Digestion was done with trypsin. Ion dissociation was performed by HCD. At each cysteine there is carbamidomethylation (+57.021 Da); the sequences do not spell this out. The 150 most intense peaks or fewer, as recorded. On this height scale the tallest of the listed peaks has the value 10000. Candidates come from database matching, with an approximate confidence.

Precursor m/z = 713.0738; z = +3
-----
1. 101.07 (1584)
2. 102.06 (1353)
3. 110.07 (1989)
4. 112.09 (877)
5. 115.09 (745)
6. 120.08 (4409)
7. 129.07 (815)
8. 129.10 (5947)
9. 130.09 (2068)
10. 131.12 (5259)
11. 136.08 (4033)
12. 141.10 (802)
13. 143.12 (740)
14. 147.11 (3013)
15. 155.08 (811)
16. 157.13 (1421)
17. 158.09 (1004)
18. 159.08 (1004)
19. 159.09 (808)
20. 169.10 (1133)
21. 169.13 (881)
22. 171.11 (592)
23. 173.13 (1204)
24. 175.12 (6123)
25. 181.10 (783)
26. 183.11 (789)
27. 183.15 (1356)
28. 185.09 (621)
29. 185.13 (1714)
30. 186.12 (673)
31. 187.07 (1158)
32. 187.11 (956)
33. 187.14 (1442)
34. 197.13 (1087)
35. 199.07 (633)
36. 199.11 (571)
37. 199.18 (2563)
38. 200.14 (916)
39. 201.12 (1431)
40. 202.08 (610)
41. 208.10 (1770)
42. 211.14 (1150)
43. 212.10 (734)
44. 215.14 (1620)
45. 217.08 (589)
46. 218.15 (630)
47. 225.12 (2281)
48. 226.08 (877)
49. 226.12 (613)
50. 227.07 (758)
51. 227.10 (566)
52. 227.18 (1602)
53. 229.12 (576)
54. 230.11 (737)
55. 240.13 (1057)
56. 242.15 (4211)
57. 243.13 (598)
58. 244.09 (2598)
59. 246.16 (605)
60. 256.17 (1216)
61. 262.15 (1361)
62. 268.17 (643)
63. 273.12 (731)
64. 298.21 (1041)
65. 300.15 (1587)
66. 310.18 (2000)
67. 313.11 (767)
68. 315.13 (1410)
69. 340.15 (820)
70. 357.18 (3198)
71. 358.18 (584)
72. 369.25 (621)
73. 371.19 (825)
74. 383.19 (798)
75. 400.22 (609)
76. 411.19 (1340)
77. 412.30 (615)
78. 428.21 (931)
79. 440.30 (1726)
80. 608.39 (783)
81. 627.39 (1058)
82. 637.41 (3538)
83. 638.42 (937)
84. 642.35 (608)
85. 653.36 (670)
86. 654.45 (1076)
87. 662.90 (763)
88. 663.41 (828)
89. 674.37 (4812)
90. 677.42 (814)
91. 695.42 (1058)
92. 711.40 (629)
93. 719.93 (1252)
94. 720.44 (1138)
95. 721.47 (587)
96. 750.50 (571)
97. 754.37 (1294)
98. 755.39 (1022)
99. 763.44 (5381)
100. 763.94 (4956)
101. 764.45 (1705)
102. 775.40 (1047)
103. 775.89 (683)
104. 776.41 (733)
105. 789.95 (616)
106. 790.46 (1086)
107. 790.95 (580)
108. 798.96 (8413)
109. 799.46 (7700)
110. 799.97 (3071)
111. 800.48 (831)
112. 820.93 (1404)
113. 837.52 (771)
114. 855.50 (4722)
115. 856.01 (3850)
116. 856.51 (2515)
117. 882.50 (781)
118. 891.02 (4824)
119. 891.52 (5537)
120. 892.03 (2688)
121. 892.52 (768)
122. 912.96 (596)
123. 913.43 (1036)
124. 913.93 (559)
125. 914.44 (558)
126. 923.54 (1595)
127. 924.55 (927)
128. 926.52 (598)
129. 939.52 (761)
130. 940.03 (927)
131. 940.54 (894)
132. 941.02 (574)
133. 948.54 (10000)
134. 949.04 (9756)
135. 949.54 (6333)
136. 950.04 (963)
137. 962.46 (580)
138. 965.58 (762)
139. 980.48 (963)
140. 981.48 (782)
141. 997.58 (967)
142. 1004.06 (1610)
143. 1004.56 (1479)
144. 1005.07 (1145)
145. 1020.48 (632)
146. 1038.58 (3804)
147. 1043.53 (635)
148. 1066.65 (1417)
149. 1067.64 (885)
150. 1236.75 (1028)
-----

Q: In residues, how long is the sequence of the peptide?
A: 20 amino acid residues.

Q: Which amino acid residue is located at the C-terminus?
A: R, that is, arginine.

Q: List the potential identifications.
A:
* LQDALASNAGLTQSIPILRR (confidence 0.99)

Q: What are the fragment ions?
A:
mz,ion
948.54,y18++
949.04,y18++ iso1
798.96,y15++
799.46,y15++ iso1
949.54,y18++ iso2
175.12,y1
891.52,y17++ iso1
763.44,y14++
763.94,y14++ iso1
891.02,y17++
855.50,y16++
242.15,b2
856.01,y16++ iso1
637.41,y5-NH3
357.18,b3
799.97,y15++ iso2
892.03,y17++ iso2
856.51,y16++ iso2
225.12,b2-NH3
764.45,y14++ iso2
1004.06,y19-NH3++
300.15,int(DAL)
101.07,imm Q
1004.56,y19-NH3++ iso1
315.13,int(QDA)
411.19,b4-NH3
719.93,y13++
256.17,int(ALA)
1005.07,y19-NH3++ iso2
720.44,y13++ iso1
790.46,y15-NH3++
627.39,y11++
1236.75,y11-NH3
158.09,y1-NH3
950.04,y18++ iso3
638.42,y5-NH3 iso1
428.21,b4
940.03,y18-H2O++ iso1
940.54,y18-H2O++ iso2
112.09,imm R-NH3
663.41,y12++ iso1
371.19,int(DALA)
340.15,b3-NH3
837.52,y7-NH3
892.52,y17++ iso3
662.90,y12++
965.58,y8-NH3
939.52,y18-H2O++
273.12,int(ASN)
400.22,a4
790.95,y15-NH3++ iso1
750.50,y6-NH3
Looks chimeric with: RLAVPASLDVCDNWLRPEPPGQEAR (4+), giving y2 246.16, b4 440.30, b6 608.39, b7 695.42, y9 980.48